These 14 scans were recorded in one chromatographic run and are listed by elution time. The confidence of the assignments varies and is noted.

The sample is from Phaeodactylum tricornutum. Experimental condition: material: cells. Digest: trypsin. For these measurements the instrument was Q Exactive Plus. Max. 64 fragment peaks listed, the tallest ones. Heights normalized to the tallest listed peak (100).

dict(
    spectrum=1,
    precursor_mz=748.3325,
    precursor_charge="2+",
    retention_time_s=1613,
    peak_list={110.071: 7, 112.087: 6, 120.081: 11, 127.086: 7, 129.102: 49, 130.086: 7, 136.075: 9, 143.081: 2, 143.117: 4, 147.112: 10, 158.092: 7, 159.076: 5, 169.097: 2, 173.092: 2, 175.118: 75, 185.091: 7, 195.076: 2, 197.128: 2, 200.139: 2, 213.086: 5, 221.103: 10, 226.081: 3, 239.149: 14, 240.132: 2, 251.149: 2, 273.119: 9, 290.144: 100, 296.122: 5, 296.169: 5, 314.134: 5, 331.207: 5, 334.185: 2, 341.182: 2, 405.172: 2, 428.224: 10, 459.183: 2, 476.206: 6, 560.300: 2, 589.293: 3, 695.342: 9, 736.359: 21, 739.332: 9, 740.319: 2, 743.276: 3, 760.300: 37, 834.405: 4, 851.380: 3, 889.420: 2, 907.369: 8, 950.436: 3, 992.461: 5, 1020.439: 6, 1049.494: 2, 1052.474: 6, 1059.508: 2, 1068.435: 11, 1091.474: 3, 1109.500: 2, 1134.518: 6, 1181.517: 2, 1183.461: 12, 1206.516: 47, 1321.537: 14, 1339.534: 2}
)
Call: [Carbamidomethyl]-VRDGC[Carbamidomethyl]DFIADDR, probability 0.65
Measured neutral mass: 1494.650 Da
Labelled peaks: 175.118 [y1 +R], 290.144 [y2 +D], 405.172 [y3 +D], 476.206 [y4 +A], 589.293 [y5 +I], 736.359 [y6 +F], 851.380 [y7 +D], 1068.435 [y9 +GC[Carbamidomethyl]], 1183.461 [y10 +D], 428.224 [b3 +[Carbamidomethyl]-VRD], 760.300 [b6 +GC[Carbamidomethyl]D], 907.369 [b7 +F], 1206.516 [b10 +IAD], 1321.537 [b11 +D], 158.092 [y1-NH3], 273.119 [y2-NH3], 459.183 [y4-NH3], 296.169 [b2-NH3], 743.276 [b6-NH3], 129.102 [a1], 739.332 [parent-H2O^2+], 112.087 [immonium R-NH3], 120.081 [immonium F]

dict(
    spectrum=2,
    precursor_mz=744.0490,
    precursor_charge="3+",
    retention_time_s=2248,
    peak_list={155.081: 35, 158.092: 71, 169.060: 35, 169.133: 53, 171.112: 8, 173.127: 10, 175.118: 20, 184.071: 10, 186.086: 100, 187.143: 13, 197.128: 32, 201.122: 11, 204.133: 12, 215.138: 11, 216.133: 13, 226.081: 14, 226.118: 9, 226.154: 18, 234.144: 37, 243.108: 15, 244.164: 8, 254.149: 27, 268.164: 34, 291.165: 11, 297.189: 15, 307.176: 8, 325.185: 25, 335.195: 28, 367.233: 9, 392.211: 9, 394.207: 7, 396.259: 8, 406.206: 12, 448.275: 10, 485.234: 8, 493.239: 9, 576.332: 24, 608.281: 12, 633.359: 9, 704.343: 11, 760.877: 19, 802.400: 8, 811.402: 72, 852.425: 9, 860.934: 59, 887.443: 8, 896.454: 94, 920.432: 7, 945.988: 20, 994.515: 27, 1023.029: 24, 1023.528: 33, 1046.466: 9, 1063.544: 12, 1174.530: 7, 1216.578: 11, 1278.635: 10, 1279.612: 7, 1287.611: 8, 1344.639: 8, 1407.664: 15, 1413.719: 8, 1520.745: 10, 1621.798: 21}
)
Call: NAGPVAVTIETTRGD[Carbamidomethyl]DGALTSK, probability 0.35; alternatively NAGPVAVTIETTRGDD[Carbamidomethyl]GALTSK, probability 0.35
Same sequence; the site is what is uncertain.
Measured neutral mass: 2229.125 Da
Labelled peaks under the best match: 234.144 [y2 +SK], 335.195 [y3 +T], 448.275 [y4 +L], 576.332 [y6 +GA], 920.432 [y9 +GD[Carbamidomethyl]D], 1278.635 [y12 +TTR], 1407.664 [y13 +E], 704.343 [y13^2+], 1520.745 [y14 +I], 760.877 [y14^2+], 1621.798 [y15 +T], 811.402 [y15^2+], 860.934 [y16^2+ +V], 896.454 [y17^2+ +A], 945.988 [y18^2+ +V], 994.515 [y19^2+ +P], 1023.029 [y20^2+ +G], 186.086 [b2 +NA], 243.108 [b3 +G], 216.133 [y2-H2O], 802.400 [y15-H2O^2+], 852.425 [y16-NH3^2+], 887.443 [y17-H2O^2+], 169.060 [b2-NH3], 226.081 [b3-NH3], 493.239 [b6-NH3], 158.092 [a2], 155.081 [int. GP], 169.133 [int. PV-CO], 171.112 [int. VA], 173.127 [int. VT-CO], 187.143 [int. TI-CO], 197.128 [int. PV], 201.122 [int. VT], 215.138 [int. TI], 226.118 [int. AGP], 254.149 [int. GPV], 268.164 [int. PVA], 325.185 [int. AGPV], 367.233 [int. PVAV], 1023.528 [y20^2+ 13C]

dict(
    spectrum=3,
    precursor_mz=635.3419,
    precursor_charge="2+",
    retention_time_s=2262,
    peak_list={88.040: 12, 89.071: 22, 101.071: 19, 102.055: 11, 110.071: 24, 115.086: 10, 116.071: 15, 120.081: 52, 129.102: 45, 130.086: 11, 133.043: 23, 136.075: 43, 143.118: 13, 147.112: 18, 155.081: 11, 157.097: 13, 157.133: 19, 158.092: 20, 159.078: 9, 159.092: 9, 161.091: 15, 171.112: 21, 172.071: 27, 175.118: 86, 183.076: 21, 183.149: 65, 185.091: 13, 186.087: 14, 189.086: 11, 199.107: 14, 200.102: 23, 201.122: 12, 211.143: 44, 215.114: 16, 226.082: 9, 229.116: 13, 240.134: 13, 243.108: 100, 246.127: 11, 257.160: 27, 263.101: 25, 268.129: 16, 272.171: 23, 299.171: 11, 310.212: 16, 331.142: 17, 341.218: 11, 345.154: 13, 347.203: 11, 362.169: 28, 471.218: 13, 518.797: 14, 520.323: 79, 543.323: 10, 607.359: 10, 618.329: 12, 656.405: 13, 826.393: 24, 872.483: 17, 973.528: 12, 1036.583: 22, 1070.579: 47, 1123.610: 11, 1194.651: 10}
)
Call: AQPTTDLASLPR, probability 0.99
Modifications: none | Protein match: Uncharacterized protein (PHATRDRAFT_49286, B7GA37) | Measured neutral mass: 1268.669 Da
Labelled peaks: 175.118 [y1 +R], 272.171 [y2 +P], 543.323 [y5 +ASL], 656.405 [y6 +L], 872.483 [y8 +TD], 973.528 [y9 +T], 1070.579 [y10 +P], 200.102 [b2 +AQ], 158.092 [y1-NH3], 183.076 [b2-NH3], 88.040 [immonium D], 101.071 [immonium Q]

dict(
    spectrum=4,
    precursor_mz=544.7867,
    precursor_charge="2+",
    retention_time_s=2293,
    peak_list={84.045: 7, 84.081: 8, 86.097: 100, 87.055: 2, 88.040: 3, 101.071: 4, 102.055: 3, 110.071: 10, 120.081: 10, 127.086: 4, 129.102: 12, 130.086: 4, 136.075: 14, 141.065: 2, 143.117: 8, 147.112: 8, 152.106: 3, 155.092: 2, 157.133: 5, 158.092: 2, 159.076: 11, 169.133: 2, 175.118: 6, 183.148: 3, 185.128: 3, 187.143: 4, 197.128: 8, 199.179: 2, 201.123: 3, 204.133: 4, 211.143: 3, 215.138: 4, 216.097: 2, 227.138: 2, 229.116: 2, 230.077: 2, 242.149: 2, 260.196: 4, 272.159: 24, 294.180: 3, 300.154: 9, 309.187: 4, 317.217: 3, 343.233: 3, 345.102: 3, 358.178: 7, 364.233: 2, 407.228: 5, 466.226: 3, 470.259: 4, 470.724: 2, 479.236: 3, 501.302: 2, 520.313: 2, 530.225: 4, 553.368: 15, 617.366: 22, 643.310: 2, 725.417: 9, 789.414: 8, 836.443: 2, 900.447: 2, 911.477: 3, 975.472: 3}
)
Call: [Carbamidomethyl]-LEGDPLM[Oxidation]IK, probability 0.65; alternatively LE[Carbamidomethyl]GDPLM[Oxidation]IK, probability 0.10
Same sequence; the site is what is uncertain.
Measured neutral mass: 1087.559 Da
Labelled peaks under the best match: 147.112 [y1 +K], 260.196 [y2 +I], 407.228 [y3 +M[Oxidation]], 520.313 [y4 +L], 617.366 [y5 +P], 309.187 [y5^2+], 789.414 [y7 +GD], 300.154 [b2 +[Carbamidomethyl]-LE], 129.102 [y1-H2O], 130.086 [y1-NH3], 343.233 [y3-CH4SO], 553.368 [y5-CH4SO], 725.417 [y7-CH4SO], 900.447 [y8-H2O], 143.117 [a1], 272.159 [a2], 183.148 [int. PL-CO], 211.143 [int. PL], 358.178 [int. PLM[Oxidation]], 84.045 [immonium E-H2O], 84.081 [immonium K-NH3], 86.097 [immonium L/I], 88.040 [immonium D], 102.055 [immonium E]

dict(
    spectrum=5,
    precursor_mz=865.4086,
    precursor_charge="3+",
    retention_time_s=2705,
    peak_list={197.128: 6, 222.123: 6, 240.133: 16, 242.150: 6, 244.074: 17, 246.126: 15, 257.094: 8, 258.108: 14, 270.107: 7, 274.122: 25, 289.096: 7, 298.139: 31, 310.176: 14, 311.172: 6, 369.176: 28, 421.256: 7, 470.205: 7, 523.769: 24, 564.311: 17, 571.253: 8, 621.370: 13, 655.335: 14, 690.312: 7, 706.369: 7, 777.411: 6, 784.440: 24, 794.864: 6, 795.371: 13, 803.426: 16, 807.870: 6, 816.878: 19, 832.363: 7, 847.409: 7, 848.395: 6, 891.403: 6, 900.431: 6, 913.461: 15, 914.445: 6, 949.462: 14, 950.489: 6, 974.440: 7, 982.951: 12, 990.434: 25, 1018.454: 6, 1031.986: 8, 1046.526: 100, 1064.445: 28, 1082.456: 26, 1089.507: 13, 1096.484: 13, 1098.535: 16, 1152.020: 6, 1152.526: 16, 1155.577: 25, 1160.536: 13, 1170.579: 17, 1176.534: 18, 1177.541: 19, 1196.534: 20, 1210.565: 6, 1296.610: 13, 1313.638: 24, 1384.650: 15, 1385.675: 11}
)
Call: LC[Carbamidomethyl]QEVAEHELAHSVSAFNTC[Carbamidomethyl]YK with an M+1 precursor, probability 0.90
Modifications: carbamidomethylation on C2 and carbamidomethylation on C20 | Protein match: mitochondrial processing peptidase (PHATRDRAFT_20787, B7G150) | Measured neutral mass: 2593.204 Da (M+1 peak)
Labelled peaks: 310.176 [y2 +YK], 470.205 [y3 +C[Carbamidomethyl]], 571.253 [y4 +T], 832.363 [y6 +FN], 990.434 [y8 +SA], 1089.507 [y9 +V], 1176.534 [y10 +S], 1031.986 [y18^2+], 1160.536 [y20^2+ +QE], 274.122 [b2 +LC[Carbamidomethyl]], 1152.020 [y20-NH3^2+], 246.126 [a2], 1152.526 [y20-NH3^2+ 13C], 1177.541 [y10 13C]

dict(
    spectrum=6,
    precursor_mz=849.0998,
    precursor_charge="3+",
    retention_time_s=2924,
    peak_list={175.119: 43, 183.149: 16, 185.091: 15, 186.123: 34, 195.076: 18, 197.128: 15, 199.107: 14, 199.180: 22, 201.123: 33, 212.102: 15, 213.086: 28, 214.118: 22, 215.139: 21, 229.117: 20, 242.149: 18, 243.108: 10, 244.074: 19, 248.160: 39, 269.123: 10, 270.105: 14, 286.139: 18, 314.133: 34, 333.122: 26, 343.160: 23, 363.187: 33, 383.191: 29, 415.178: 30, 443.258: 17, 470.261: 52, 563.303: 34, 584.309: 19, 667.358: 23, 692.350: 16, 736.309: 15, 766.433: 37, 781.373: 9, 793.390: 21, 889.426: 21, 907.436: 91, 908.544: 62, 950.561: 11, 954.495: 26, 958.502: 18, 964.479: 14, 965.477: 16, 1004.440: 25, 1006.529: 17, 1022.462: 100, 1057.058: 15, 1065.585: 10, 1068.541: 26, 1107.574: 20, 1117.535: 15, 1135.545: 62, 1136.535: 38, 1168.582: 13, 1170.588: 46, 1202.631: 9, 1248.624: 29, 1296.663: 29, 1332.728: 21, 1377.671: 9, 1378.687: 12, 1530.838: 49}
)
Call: GKGSISGPNGVNVELLDGGTESIDTK with an M+1 precursor, probability 0.99
Modifications: none | Protein match: Dihydrolipoyl dehydrogenase (DLDH, B7FVM3) | Measured neutral mass: 2544.278 Da (M+1 peak)
Labelled peaks: 248.160 [y2 +TK], 363.187 [y3 +D], 563.303 [y5 +SI], 692.350 [y6 +E], 793.390 [y7 +T], 907.436 [y9 +GG], 1022.462 [y10 +D], 1135.545 [y11 +L], 1248.624 [y12 +L], 1377.671 [y13 +E], 186.123 [b2 +GK], 443.258 [b5 +GSI], 954.495 [b11], 1068.541 [b12 +N], 584.309 [b13^2+ +V], 1296.663 [b14 +E], 889.426 [y9-H2O], 1117.535 [y11-H2O], 269.123 [int. GPN], 286.139 [int. LDG], 343.160 [int. NVE]

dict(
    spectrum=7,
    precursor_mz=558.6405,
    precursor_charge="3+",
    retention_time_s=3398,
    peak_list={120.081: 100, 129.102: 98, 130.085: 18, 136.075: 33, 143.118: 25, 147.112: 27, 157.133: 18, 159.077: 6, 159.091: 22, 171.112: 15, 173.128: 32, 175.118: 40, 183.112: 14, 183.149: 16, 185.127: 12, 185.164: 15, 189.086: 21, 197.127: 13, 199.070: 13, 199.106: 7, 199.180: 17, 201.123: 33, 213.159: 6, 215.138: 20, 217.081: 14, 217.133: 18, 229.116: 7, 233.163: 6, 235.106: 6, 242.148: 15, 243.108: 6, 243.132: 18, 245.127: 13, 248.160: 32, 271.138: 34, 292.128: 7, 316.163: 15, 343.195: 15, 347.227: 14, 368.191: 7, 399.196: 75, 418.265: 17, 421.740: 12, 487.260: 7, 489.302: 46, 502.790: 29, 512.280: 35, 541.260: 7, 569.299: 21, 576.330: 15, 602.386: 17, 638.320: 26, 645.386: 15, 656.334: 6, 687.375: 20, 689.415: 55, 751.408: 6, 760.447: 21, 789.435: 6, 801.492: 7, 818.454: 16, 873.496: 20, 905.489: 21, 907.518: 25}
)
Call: [Carbamidomethyl]-VNQIGSISESIAAVTK, probability 0.75
Measured neutral mass: 1672.900 Da
Labelled peaks: 147.112 [y1 +K], 248.160 [y2 +T], 347.227 [y3 +V], 418.265 [y4 +A], 489.302 [y5 +A], 602.386 [y6 +I], 689.415 [y7 +S], 818.454 [y8 +E], 905.489 [y9 +S], 271.138 [b2 +[Carbamidomethyl]-VN], 399.196 [b3 +Q], 512.280 [b4 +I], 569.299 [b5 +G], 656.334 [b6 +S], 130.085 [y1-NH3], 201.123 [y4-NH3^2+], 638.320 [b6-H2O], 751.408 [b7-H2O], 129.102 [a1], 143.118 [int. IG-CO], 157.133 [int. IA-CO], 171.112 [int. IG], 185.127 [int. IA], 189.086 [int. SE-CO], 199.070 [int. SE-H2O], 217.081 [int. SE], 242.148 [int. QI], 243.108 [int. NQ], 343.195 [int. SIAA]

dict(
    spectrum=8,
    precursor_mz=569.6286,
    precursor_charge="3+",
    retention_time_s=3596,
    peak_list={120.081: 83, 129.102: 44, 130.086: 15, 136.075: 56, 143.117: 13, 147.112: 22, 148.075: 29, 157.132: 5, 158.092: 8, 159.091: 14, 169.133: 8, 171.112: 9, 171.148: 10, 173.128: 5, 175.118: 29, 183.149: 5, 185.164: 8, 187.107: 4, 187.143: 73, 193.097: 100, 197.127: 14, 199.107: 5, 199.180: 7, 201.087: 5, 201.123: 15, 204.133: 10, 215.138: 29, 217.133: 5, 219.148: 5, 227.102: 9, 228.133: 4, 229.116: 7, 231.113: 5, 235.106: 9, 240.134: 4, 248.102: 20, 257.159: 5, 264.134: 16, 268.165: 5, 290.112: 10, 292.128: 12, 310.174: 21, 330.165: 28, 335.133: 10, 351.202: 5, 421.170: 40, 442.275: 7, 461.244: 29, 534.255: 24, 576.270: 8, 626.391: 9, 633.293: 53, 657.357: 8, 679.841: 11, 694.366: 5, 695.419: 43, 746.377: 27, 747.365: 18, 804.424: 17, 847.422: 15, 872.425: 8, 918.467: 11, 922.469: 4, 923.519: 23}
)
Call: [Carbamidomethyl]-YAEIVNLTLGDGTQR, probability 0.70; alternatively YAE[Carbamidomethyl]IVNLTLGDGTQR, probability 0.05
Same sequence; the site is what is uncertain.
Measured neutral mass: 1705.864 Da
Labelled peaks under the best match: 175.118 [y1 +R], 461.244 [y4 +GTQ], 576.270 [y5 +D], 633.293 [y6 +G], 746.377 [y7 +L], 847.422 [y8 +T], 292.128 [b2 +[Carbamidomethyl]-YA], 421.170 [b3 +E], 534.255 [b4 +I], 747.365 [b6 +VN], 158.092 [y1-NH3], 193.097 [a1], 264.134 [a2], 136.075 [immonium Y]

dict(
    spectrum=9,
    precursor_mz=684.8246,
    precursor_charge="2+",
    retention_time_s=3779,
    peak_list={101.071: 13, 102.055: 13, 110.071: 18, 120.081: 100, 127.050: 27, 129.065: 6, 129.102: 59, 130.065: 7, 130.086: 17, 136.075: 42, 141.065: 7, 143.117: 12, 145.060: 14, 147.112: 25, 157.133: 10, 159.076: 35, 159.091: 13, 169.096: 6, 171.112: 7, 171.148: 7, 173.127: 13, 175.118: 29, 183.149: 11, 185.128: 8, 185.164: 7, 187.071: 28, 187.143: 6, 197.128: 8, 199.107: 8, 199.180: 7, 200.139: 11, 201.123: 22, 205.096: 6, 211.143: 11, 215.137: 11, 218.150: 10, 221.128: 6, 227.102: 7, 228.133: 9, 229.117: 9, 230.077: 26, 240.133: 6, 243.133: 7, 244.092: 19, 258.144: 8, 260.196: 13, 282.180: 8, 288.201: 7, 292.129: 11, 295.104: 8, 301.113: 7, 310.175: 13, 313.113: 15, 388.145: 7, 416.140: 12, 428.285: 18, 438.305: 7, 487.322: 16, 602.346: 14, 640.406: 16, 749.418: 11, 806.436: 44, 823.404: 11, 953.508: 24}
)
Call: [Carbamidomethyl]-DAGDFGFDGGLLK, probability 0.45; alternatively DAGD[Carbamidomethyl]FGFDGGLLK, probability 0.15; alternatively D[Carbamidomethyl]AGDFGFDGGLLK, probability 0.10
Same sequence; the site is what is uncertain.
Measured neutral mass: 1367.635 Da
Labelled peaks under the best match: 147.112 [y1 +K], 260.196 [y2 +L], 487.322 [y5 +GGL], 602.346 [y6 +D], 749.418 [y7 +F], 806.436 [y8 +G], 953.508 [y9 +F], 244.092 [b2 +[Carbamidomethyl]-DA], 301.113 [b3 +G], 416.140 [b4 +D], 129.102 [y1-H2O], 130.086 [y1-NH3], 145.060 [a1], 388.145 [a4], 228.133 [int. GGL], 230.077 [int. DGG], 120.081 [immonium F]

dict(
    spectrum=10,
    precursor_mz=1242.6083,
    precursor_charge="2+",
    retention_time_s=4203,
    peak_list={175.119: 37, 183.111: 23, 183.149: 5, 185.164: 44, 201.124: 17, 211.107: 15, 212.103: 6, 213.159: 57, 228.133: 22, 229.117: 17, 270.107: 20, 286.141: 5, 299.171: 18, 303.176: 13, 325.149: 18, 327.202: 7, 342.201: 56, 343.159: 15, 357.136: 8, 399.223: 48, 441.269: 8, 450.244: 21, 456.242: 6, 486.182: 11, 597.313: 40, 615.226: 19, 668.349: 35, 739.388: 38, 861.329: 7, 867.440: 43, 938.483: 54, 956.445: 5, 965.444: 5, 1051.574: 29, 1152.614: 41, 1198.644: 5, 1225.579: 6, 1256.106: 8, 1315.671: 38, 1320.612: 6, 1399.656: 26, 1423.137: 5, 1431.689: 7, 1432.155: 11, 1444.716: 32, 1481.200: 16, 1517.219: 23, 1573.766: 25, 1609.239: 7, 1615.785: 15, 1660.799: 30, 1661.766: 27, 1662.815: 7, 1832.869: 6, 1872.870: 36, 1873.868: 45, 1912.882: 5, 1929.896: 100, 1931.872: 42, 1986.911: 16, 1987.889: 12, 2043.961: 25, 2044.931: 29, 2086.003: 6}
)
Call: no peptide assigned
Measured neutral mass: 2483.202 Da

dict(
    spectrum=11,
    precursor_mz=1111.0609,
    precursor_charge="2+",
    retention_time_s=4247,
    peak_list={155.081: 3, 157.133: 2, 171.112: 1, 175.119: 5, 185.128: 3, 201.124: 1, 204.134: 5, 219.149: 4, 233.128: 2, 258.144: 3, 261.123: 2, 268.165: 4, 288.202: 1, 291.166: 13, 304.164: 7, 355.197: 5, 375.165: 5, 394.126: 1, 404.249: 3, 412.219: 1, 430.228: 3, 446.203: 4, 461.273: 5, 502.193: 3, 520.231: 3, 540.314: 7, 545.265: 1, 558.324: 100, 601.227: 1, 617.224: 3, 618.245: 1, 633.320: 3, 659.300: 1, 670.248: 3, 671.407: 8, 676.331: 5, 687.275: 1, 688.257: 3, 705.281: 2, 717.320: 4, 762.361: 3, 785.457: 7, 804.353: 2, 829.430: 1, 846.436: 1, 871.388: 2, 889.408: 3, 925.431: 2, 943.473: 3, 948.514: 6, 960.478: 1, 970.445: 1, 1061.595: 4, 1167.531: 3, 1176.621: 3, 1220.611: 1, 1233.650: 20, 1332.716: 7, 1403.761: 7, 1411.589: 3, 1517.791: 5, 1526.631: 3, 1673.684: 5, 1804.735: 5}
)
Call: IASN[Deamidated]GPYNAVGDLYNIPGLSGK, probability 0.95
Modifications: deamidation on N4 | Protein match: Photosystem II extrinsic protein U, chloroplastic (psbU, Q84XB6) | Measured neutral mass: 2220.107 Da
Labelled peaks: 204.134 [y2 +GK], 291.166 [y3 +S], 404.249 [y4 +L], 461.273 [y5 +G], 558.324 [y6 +P], 671.407 [y7 +I], 785.457 [y8 +N], 948.514 [y9 +Y], 1061.595 [y10 +L], 1176.621 [y11 +D], 1233.650 [y12 +G], 1332.716 [y13 +V], 1403.761 [y14 +A], 1517.791 [y15 +N], 185.128 [b2 +IA], 889.408 [b9], 540.314 [y6-H2O], 871.388 [b9-H2O], 157.133 [a2], 155.081 [int. GP], 171.112 [int. AV], 201.124 [int. LS], 233.128 [int. PY-CO], 258.144 [int. GLS], 261.123 [int. PY], 268.165 [int. IPG], 355.197 [int. PGLS], 375.165 [int. PYN], 412.219 [int. PGLSG], 446.203 [int. PYNA]

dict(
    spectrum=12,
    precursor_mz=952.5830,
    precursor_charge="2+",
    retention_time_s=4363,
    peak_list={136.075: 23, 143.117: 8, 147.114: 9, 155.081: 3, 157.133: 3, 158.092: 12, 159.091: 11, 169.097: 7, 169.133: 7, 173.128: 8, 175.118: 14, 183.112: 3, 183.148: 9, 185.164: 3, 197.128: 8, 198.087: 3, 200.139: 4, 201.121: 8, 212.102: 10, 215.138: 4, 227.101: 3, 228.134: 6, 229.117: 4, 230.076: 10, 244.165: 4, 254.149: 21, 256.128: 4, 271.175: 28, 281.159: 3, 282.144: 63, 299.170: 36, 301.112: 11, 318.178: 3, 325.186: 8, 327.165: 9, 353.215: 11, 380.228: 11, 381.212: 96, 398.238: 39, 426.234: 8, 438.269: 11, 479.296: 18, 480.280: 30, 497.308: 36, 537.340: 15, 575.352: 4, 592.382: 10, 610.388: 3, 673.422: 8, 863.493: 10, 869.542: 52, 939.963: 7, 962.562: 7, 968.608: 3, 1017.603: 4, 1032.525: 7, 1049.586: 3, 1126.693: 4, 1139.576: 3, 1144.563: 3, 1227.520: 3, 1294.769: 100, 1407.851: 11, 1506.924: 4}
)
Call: [Carbamidomethyl]-QLVVIPASAVPVGALVSVK, probability 0.50
Measured neutral mass: 1903.151 Da
Labelled peaks: 147.114 [y1 +K], 673.422 [y7], 869.542 [y9 +PV], 968.608 [y10 +V], 1126.693 [y12 +SA], 1294.769 [y14 +PA], 1407.851 [y15 +I], 1506.924 [y16 +V], 299.170 [b2 +[Carbamidomethyl]-QL], 398.238 [b3 +V], 497.308 [b4 +V], 610.388 [b5 +I], 281.159 [b2-H2O], 282.144 [b2-NH3], 380.228 [b3-H2O], 381.212 [b3-NH3], 479.296 [b4-H2O], 480.280 [b4-NH3], 592.382 [b5-H2O], 1017.603 [b10-H2O], 158.092 [a1], 271.175 [a2], 169.097 [int. PA], 169.133 [int. VP-CO], 197.128 [int. VP], 228.134 [int. VGA], 254.149 [int. PVG], 256.128 [int. PAS], 325.186 [int. PVGA], 327.165 [int. PASA], 353.215 [int. VPVG], 426.234 [int. PASAV], 438.269 [int. PVGAL], 537.340 [int. PVGALV]

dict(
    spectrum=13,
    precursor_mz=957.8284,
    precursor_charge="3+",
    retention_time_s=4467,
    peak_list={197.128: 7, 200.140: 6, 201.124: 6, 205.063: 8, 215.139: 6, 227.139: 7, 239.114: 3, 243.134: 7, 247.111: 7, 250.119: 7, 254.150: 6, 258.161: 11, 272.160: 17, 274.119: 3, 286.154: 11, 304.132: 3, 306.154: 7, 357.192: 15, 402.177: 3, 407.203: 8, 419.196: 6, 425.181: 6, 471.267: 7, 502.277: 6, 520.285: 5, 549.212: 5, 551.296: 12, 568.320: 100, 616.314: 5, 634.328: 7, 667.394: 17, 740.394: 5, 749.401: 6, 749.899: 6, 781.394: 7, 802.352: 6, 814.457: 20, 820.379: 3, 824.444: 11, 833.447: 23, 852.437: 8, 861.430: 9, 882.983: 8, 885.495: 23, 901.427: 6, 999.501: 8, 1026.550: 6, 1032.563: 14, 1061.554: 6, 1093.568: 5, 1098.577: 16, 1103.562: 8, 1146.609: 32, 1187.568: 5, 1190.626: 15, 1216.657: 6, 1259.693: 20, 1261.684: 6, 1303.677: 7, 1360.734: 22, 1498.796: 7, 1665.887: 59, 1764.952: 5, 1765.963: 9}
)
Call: TAVM[Oxidation]GSWAVWVPAHTINFAFVPPAQR with an M+2 precursor, probability 0.95
Modifications: oxidation on M4 | Protein match: Mpv17-like protein 2 (PTTT1_LOCUS23503, A0A8J9X502) | Measured neutral mass: 2870.463 Da (M+2 peak)
Labelled peaks: 471.267 [y4], 568.320 [y5 +P], 667.394 [y6 +V], 814.457 [y7 +F], 885.495 [y8 +A], 1032.563 [y9 +F], 1146.609 [y10 +N], 1259.693 [y11 +I], 1360.734 [y12 +T], 749.401 [y13^2+ +H], 1665.887 [y15 +PA], 833.447 [y15^2+], 1764.952 [y16 +V], 882.983 [y16^2+], 272.160 [b3 +TAV], 419.196 [b4 +M[Oxidation]], 286.154 [y2-NH3], 357.192 [y3-NH3], 551.296 [y5-NH3], 740.394 [y13-H2O^2+], 824.444 [y15-H2O^2+], 254.150 [b3-H2O], 802.352 [b8-H2O], 901.427 [b9-H2O], 197.128 [int. VP], 205.063 [int. M[Oxidation]G], 215.139 [int. TI], 239.114 [int. HT], 247.111 [int. VM[Oxidation]], 274.119 [int. SW], 304.132 [int. VM[Oxidation]G], 306.154 [int. PAH], 402.177 [int. GSWA], 407.203 [int. PAHT], 520.285 [int. PAHTI], 634.328 [int. PAHTIN], 749.899 [y13^2+ 13C], 1765.963 [y16 13C]

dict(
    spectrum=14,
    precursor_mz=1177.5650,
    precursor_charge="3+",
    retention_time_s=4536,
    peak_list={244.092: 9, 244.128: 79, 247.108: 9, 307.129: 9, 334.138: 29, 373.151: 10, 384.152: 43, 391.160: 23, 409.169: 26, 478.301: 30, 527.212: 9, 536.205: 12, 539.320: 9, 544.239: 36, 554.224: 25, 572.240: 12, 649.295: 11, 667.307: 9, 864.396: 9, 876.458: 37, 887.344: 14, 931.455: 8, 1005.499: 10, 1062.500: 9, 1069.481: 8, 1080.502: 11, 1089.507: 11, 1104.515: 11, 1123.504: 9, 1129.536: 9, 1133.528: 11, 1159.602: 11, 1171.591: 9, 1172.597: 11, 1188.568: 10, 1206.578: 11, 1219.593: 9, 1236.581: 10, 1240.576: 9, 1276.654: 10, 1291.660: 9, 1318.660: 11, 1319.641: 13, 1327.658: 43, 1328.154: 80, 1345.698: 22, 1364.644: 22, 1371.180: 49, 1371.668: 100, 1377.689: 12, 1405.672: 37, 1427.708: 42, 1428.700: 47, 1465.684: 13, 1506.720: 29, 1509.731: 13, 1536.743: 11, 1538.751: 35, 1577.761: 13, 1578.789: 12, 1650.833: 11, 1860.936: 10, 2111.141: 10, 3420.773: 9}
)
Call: STYGYLSPELWADM[Oxidation]PLLATPYQEH[Carbamidomethyl]TDFLAK, probability 0.20; alternatively STYGYLSPELWADM[Oxidation]PLLATPYQEHTD[Carbamidomethyl]FLAK, probability 0.10; alternatively STYGYLSPELWADM[Oxidation]PLLATPYQE[Carbamidomethyl]HTDFLAK, probability 0.10
Same sequence; the site is what is uncertain.
Measured neutral mass: 3529.673 Da
Labelled peaks under the best match: 478.301 [y4], 1405.672 [y11], 1506.720 [y12 +T], 1577.761 [y13 +A], 409.169 [b4], 572.240 [b5 +Y], 1371.180 [y23-H2O^2+], 1371.668 [y23-NH3^2+], 334.138 [b3-H2O], 391.160 [b4-H2O], 554.224 [b5-H2O], 667.307 [b6-H2O], 544.239 [a5], 373.151 [int. WAD], 384.152 [int. YGY]